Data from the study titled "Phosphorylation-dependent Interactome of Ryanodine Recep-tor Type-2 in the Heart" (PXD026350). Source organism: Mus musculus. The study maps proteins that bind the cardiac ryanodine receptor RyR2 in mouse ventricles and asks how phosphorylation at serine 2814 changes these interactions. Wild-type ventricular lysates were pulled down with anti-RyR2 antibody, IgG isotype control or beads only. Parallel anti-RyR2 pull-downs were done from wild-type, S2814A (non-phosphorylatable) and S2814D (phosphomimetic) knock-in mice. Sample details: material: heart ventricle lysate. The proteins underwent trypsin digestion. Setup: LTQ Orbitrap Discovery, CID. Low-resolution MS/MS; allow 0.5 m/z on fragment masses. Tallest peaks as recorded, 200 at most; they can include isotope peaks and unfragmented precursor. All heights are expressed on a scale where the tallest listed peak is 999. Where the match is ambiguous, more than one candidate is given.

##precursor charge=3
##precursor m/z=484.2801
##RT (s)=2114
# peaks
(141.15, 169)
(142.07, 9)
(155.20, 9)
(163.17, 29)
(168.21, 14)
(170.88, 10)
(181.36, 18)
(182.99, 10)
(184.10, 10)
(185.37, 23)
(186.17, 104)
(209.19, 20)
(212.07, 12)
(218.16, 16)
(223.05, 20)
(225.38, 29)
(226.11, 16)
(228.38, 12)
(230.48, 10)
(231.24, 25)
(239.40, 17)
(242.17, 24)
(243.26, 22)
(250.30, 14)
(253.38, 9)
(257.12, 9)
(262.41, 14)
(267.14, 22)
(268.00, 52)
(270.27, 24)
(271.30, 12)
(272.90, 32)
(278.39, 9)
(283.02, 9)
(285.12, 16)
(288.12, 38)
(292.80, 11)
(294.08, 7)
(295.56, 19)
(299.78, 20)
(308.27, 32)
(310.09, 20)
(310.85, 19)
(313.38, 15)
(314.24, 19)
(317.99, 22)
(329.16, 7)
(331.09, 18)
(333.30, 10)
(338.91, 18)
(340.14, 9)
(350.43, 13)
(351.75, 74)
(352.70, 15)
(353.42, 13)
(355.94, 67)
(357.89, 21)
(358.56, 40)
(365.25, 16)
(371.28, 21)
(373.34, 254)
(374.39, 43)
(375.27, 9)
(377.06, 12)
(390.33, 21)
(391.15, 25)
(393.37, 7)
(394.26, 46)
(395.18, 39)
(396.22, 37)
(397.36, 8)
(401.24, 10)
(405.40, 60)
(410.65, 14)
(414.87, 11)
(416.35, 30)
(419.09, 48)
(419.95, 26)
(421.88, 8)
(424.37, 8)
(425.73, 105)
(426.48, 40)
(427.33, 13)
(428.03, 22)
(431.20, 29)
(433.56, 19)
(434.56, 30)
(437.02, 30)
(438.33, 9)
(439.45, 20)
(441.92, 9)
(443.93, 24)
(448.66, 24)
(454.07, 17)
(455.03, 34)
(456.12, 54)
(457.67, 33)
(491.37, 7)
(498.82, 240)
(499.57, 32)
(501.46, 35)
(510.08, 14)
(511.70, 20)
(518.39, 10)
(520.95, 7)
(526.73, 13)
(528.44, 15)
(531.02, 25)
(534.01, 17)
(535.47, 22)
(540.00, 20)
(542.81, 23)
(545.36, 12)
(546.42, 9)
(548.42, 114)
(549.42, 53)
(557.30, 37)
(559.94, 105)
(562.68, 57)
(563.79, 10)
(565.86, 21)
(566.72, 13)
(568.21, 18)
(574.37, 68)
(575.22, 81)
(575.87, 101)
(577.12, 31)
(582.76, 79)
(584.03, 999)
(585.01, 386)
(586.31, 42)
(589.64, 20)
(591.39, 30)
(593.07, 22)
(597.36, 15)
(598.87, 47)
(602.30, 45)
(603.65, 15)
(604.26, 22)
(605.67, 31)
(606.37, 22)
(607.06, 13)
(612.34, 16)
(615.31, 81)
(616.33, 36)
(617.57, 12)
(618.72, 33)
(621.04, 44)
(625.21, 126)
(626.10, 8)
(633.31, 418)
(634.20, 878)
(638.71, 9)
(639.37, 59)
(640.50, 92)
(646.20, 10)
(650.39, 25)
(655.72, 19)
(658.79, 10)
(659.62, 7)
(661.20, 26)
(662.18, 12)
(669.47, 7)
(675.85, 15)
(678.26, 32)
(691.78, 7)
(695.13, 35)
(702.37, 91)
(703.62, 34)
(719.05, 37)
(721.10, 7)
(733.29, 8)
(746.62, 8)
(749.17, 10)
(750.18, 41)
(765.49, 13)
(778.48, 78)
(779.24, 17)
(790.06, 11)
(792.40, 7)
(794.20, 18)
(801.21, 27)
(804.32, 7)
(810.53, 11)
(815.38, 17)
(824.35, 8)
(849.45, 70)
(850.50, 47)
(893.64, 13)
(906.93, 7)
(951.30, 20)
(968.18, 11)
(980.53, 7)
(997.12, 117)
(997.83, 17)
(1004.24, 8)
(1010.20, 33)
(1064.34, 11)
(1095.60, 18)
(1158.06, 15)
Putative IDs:
- (cam)-KVAVFFSNKPTR [favoured]
- K(cam)VAVFFSNKPTR [outside chance]
Localization is not certain.
Species: Mus musculus
Peak annotations (best match):
ion	m/z
b1	186.17
b2-H2O	267.14
y6 2+	351.75
y3	373.34
y3 isotope	374.39
y7 2+	425.73
y8 2+	498.82
y9 2+	548.42
y10-NH3 2+ or y10-H2O 2+	575.22
y10 2+	584.03
b5	602.30
y5	615.31
y5 isotope	616.33
y11 2+	633.31
y6	702.37
y7	849.45
y7 isotope	850.50